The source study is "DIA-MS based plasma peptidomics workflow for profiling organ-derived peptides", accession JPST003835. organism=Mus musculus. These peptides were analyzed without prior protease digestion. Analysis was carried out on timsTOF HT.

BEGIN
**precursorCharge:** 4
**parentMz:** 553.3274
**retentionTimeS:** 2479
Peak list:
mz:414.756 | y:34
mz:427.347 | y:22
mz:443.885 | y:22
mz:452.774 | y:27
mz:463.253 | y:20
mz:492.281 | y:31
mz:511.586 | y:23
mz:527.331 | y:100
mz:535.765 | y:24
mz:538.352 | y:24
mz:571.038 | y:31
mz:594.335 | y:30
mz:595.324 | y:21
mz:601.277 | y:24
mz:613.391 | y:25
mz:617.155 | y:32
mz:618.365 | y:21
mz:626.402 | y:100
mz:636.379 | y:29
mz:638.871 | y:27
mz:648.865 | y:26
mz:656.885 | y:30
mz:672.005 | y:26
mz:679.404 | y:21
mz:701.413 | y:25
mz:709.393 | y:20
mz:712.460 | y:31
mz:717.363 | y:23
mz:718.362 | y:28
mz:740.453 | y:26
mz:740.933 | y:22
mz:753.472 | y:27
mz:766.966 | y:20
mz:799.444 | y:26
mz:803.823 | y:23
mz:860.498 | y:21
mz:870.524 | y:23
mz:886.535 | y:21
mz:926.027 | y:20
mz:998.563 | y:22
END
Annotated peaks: 538.352 (y4); 701.413 (y5); 594.335 (y11 2+); 527.331 (b5); 626.402 (b6); 679.404 (b21 3+)
Potential peptides:
1. GRTVIVLGGGISGLAASYHLIR - probable
Modifications: none
Monoisotopic mass: 2209.2695 Da
Mass error: +5.0 ppm
Matched intensity: 26%
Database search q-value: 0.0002
Species: Mus musculus
Neutral mass: 2209.280 Da
Residues whose order the peaks leave open: G1-I5, L7-I11, S12-S17, H19-I21